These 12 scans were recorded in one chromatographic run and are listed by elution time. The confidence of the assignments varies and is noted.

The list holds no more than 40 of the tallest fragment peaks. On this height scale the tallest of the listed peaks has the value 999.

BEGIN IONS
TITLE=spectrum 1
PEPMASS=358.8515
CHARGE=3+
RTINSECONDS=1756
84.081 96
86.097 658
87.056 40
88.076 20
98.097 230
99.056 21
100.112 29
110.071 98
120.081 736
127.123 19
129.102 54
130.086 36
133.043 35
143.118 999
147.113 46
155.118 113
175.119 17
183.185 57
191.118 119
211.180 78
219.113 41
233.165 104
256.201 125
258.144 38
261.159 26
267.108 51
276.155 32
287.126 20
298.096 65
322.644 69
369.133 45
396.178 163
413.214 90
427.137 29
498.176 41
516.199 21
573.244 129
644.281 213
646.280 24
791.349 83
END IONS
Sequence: (+57.02)-LIFAC(+57.02)HEK, 0.75; alternatively other, 0.25
Ions assigned:
Imm-K-NH3 84.081
Imm-L/I 86.097
Imm-H 110.071
Imm-F 120.081
y1-H2O 129.102
y1-NH3 130.086
Imm-C(cam) 133.043
a1 143.118
y1 147.113
int FA-CO 191.118
int FA 219.113
int IF-CO 233.165
a2 256.201
y2-H2O 258.144
int IF 261.159
int HE 267.108
y2 276.155
y4 2+ 287.126
int C(+57.02)H 298.096
y5 2+ 322.644
int AC(+57.02)H 369.133
y6 2+ 396.178
y3 413.214
int C(+57.02)HE 427.137
int AC(+57.02)HE 498.176
int FAC(+57.02)H 516.199
y4 573.244
y5 644.281
y6 791.349

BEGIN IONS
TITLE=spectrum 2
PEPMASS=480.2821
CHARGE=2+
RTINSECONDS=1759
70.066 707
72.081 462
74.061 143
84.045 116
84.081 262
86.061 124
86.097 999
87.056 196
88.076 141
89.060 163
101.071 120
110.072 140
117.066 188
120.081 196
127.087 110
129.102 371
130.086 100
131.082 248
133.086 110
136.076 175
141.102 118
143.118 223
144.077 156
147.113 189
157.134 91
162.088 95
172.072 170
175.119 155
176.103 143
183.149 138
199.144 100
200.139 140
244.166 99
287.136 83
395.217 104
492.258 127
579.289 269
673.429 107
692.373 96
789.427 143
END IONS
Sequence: none found

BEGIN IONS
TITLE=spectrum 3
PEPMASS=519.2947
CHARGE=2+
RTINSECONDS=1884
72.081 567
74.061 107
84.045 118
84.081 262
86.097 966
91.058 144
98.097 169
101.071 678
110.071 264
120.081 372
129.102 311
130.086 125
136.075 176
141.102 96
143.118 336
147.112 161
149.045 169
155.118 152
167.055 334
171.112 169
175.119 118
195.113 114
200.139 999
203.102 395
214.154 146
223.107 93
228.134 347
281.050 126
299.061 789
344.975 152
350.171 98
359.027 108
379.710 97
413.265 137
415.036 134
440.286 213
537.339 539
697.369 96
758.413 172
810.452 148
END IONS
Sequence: (+57.02)-AVLC(+57.02)PPPVK, 0.65; alternatively other, 0.35
Ions assigned:
Imm-V 72.081
Imm-K-NH3 84.081
Imm-L/I 86.097
a1 101.071
y1-H2O 129.102
y1-NH3 130.086
y1 147.112
int PP 195.113
a2 200.139
b2 228.134
y4 440.286
y5 537.339
y6 697.369
y7 810.452

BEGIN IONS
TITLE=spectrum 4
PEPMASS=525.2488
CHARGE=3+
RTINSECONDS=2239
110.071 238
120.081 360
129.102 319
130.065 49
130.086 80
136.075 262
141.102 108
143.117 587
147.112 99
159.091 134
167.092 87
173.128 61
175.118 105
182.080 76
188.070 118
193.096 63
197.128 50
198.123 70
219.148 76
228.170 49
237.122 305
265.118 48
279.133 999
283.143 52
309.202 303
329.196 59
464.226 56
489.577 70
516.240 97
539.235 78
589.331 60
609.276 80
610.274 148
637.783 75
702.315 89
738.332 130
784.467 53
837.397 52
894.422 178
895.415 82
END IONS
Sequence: (+57.02)-LWADHGVQAC(+57.02)FGR, 0.75; alternatively other, 0.25
Ions assigned:
Imm-H 110.071
Imm-F 120.081
a1 143.117
Imm-W 159.091
y1 175.118
a2 329.196
y9 2+ 516.240
y4 539.235
y11 2+ 609.276
y5 610.274
y12 2+ 702.315
y6 738.332
y7 837.397
y8 894.422

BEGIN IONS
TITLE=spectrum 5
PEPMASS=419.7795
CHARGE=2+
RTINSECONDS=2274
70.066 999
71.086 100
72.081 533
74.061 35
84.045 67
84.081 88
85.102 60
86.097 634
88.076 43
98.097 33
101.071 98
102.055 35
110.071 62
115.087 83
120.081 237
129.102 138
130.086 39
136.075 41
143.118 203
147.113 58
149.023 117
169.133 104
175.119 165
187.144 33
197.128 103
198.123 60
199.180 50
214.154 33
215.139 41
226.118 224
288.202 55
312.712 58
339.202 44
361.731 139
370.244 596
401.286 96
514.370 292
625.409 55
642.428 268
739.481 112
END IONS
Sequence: VPQLILR, 0.99
Calculated mass: 837.5436 Da; Precursor error: +1.0 ppm; Share of listed intensity explained: 74%; Residues whose order the peaks leave open: none
Ions assigned:
Imm-P 70.066
Imm-V 72.081
Imm-Q-NH3 84.045
Imm-L/I 86.097
Imm-Q 101.071
a2 169.133
y1 175.119
b2 197.128
int PQ-CO 198.123
int PQ 226.118
y2 288.202
int PQL 339.202
y6-NH3 2+ 361.731
y6 2+ 370.244
y3 401.286
y4 514.370
y5 642.428
y6 739.481

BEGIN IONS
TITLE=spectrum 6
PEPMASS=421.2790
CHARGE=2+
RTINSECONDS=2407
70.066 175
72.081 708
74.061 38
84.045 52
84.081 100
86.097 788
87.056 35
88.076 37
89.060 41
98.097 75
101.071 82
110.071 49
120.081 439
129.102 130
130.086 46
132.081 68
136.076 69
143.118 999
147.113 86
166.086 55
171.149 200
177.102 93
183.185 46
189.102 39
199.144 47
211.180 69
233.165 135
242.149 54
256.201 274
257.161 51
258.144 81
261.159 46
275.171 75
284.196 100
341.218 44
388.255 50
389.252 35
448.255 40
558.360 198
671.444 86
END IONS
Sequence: (+57.02)-LLGLLQK, 0.85; alternatively other, 0.15
Calculated mass: 840.5433 Da; Precursor error: +0.2 ppm; Share of listed intensity explained: 57%; Residues whose order the peaks leave open: none
Ions assigned:
Imm-Q-NH3 84.045
Imm-K-NH3 84.081
Imm-L/I 86.097
Imm-Q 101.071
y1-H2O 129.102
y1-NH3 130.086
a1 143.118
y1 147.113
int LQ 242.149
a2 256.201
y2-H2O 257.161
y2-NH3 258.144
y2 275.171
b2 284.196
b3 341.218
y3 388.255
y5 558.360
y6 671.444

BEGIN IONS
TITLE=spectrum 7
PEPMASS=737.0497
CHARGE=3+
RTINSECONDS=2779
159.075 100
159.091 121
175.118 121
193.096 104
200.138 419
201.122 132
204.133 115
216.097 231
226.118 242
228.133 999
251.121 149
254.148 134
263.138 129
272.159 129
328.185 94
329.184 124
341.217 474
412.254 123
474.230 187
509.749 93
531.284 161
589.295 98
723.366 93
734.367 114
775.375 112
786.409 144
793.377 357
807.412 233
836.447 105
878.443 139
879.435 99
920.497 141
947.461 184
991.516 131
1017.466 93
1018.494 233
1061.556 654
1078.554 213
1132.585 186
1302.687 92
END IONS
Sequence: AAGHLDDLPGALSALSDLHAHK, 0.90
Calculated mass: 2208.1287 Da; Precursor error: -0.7 ppm; Share of listed intensity explained: 40%; Residues whose order the peaks leave open: A1-L8, P9-G10, S16-K22
Ions assigned:
int PGA 226.118
int ALS-H2O 254.148
int ALS 272.159
b10 2+ 474.230
b11 2+ 509.749
b8-H2O 775.375
b8 793.377
y7 807.412
y8 920.497
b10 947.461
y9 991.516
b11 1018.494
y10-NH3 1061.556
y10 1078.554
y13-NH3 1302.687

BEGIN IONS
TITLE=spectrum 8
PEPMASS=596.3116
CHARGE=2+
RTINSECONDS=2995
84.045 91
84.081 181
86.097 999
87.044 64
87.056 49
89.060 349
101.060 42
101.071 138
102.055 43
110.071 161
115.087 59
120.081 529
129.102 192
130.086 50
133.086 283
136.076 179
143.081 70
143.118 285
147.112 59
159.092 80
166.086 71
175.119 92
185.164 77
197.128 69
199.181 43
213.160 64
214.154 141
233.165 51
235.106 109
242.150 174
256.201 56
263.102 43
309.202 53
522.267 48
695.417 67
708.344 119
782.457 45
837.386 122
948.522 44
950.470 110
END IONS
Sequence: AAVLEWFAER, 0.99
Calculated mass: 1190.6084 Da; Precursor error: +0.2 ppm; Share of listed intensity explained: 51%; Residues whose order the peaks leave open: F7-E9
Ions assigned:
Imm-E-H2O 84.045
Imm-L/I 86.097
Imm-E 102.055
a2 115.087
Imm-F 120.081
b2 143.081
Imm-W 159.092
y1 175.119
int VL-CO 185.164
int VL 213.160
a3 214.154
b3 242.150
y4 522.267
y5 708.344
y6 837.386
y7 950.470

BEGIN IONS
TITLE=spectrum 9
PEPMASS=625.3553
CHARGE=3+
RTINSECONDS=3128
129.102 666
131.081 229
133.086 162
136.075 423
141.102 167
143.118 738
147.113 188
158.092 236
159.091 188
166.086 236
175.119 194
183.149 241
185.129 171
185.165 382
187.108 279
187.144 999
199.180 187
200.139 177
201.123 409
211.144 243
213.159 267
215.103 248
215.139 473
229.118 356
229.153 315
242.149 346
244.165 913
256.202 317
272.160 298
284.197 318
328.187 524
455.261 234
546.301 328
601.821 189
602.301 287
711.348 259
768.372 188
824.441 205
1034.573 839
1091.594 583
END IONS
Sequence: no confident match

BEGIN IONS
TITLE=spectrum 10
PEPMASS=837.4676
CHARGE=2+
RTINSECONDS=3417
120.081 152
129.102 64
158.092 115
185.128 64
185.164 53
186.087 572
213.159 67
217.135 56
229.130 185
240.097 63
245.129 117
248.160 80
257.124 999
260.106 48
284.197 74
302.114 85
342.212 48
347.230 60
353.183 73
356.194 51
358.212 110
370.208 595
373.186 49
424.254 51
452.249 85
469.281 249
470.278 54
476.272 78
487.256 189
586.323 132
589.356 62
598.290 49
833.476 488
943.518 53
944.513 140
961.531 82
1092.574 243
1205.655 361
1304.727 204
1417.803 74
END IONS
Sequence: NAALVIMQPFLEVTK, 0.99
Calculated mass: 1672.9222 Da; Precursor error: -0.9 ppm; Share of listed intensity explained: 95%; Residues whose order the peaks leave open: N1-A2, P9-F10, T14-K15
Ions assigned:
Imm-F 120.081
y1-H2O 129.102
a2 158.092
int AL 185.128
int LV-CO 185.164
b2 186.087
int LV 213.159
int PF-CO 217.135
a3 229.130
b3-NH3 240.097
int PF 245.129
y2 248.160
b3 257.124
int MQ 260.106
int ALV 284.197
a4 342.212
y3 347.230
b4-NH3 353.183
int PFL 358.212
b4 370.208
int QPF 373.186
b5-NH3 452.249
b5 469.281
y4 476.272
int PFLE 487.256
int PFLEV 586.323
y5 589.356
y7 833.476
y8-H2O 943.518
y8-NH3 944.513
y8 961.531
y9 1092.574
y10 1205.655
y11 1304.727
y12 1417.803

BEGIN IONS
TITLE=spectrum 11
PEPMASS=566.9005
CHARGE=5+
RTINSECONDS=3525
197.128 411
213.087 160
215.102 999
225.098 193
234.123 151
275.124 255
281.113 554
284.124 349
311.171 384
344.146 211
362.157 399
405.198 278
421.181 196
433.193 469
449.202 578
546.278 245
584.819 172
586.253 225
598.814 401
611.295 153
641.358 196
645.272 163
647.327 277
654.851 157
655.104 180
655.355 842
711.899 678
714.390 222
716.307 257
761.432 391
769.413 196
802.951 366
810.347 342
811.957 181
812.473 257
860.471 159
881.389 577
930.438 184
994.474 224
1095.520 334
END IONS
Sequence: VDPVNFKLLSHC(+57.02)LLVTLASHHPADF, 0.90
Calculated mass: 2829.4636 Da; Precursor error: +0.9 ppm; Share of listed intensity explained: 45%; Residues whose order the peaks leave open: V1-D2, P3-N5, F6-V15, S19-H21, P22-A23, D24-F25
Ions assigned:
b2 215.102
y2 281.113
int PAD 284.124
int PVN 311.171
int SHH-H2O 344.146
int SHH 362.157
int HPAD 421.181
int ASHH 433.193
y4 449.202
y20 3+ 769.413
y7 810.347
y8 881.389
y9 994.474
y10 1095.520

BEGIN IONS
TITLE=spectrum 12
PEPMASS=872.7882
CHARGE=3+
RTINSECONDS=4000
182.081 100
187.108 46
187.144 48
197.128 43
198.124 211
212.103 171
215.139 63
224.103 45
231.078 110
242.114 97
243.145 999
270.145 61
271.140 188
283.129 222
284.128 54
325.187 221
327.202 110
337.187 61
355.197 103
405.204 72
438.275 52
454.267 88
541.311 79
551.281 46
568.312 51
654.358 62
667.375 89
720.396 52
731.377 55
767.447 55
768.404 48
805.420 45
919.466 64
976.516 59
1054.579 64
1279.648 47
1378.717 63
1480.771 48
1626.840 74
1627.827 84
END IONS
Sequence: LEHAAKQAAASATQ(+0.98)TIAAAQHAASAPK with an M+1 precursor, 0.25; alternatively LEHAAKQAAASATQTIAAAQ(+0.98)HAASAPK with an M+1 precursor, 0.20; alternatively LEHAAKQ(+0.98)AAASATQTIAAAQHAASAPK with an M+1 precursor, 0.10; alternatively other, 0.45
Ions assigned (top candidate):
a2 215.139
y12 2+ 568.312
y20 2+ 919.466

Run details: Runs compare knockout and wild-type samples across two acquisition batches. The later batch pairs liver and lung samples from individual knockout and wild-type animals; the earlier batch splits samples into H and L groups. Sample details: material: lung. Peptides were generated by digestion with trypsin. The fragmentation method was HCD.